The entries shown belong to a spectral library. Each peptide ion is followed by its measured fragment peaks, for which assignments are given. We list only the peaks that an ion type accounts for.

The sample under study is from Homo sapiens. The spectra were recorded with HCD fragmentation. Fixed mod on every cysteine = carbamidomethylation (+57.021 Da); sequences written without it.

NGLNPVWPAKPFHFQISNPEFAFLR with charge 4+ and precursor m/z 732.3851
	653.374 | 100 (y(5))
	285.156 | 72 (b(3))
	172.072 | 67 (b(2))
	1073.566 | 66 (y(18)^2)
	879.470 | 55 (y(7))
	120.081 | 48 (F immonium)
	440.240 | 35 (y(7)^2)
	159.092 | 33 (W immonium)
	506.311 | 33 (y(4))
	311.172 | 31 (int. NPV)
	1166.608 | 30 (y(19)^2)
	843.448 | 26 (y(21)^3)
	1080.546 | 26 (y(9))
	325.186 | 25 (int. LNP)
	782.421 | 23 (y(6))
	297.192 | 20 (int. PAK)
	881.466 | 20 (y(22)^3)
	925.483 | 19 (y(15)^2)
	144.077 | 18 (a(2))
	383.210 | 17 (int. PVW)
	497.251 | 16 (int. NPVW)
	101.071 | 16 (Q immonium)
	435.274 | 16 (y(3))
	399.198 | 15 (b(4))
	1193.633 | 14 (y(10))
Confidence in the match: 99%